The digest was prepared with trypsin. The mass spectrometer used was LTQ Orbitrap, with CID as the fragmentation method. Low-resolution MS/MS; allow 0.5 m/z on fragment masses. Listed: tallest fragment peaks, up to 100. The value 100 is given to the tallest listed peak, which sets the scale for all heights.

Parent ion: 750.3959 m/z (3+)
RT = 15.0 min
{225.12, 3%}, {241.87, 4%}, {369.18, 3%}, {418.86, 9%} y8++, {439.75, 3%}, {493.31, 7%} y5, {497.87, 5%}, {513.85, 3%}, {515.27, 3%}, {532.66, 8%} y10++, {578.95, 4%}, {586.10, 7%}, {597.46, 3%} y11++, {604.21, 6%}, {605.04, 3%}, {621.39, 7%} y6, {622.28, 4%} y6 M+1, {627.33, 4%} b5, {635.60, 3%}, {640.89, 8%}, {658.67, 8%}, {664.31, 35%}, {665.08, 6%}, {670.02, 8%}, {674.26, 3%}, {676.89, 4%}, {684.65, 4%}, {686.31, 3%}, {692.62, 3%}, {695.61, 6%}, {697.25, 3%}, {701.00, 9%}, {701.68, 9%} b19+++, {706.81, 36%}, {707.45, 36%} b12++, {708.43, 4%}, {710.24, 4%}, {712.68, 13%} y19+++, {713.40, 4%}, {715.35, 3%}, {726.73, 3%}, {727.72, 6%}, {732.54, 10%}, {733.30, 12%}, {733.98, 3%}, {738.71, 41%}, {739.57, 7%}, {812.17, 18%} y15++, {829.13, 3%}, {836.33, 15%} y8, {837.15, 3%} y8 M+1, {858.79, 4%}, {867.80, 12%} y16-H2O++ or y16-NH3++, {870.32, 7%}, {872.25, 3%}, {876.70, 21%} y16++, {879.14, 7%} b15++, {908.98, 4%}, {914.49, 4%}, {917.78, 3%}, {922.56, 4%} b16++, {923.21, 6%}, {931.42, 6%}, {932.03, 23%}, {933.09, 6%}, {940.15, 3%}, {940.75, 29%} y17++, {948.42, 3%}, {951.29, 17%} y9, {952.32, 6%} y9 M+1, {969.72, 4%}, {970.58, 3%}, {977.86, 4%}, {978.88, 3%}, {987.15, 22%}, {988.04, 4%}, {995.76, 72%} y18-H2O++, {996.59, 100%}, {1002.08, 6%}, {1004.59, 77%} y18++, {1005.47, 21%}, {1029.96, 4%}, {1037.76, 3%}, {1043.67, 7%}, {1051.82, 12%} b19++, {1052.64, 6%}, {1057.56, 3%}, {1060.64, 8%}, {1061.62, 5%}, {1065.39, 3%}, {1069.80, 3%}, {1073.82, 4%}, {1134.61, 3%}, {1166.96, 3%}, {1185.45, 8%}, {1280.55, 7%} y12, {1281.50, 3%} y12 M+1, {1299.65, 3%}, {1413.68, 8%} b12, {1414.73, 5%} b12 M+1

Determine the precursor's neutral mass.
Using (m/z − 1.00728) × 3, the mass is 2248.166 Da.

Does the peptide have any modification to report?
No, there is none to report.

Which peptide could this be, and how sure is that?
1. IQQQETKISELDSKQSSATK - almost certain, 99%

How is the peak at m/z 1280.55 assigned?
The identity of the m/z 1280.55 peak is y12: the last 12 residues (SELDSKQSSATK), charge 1+.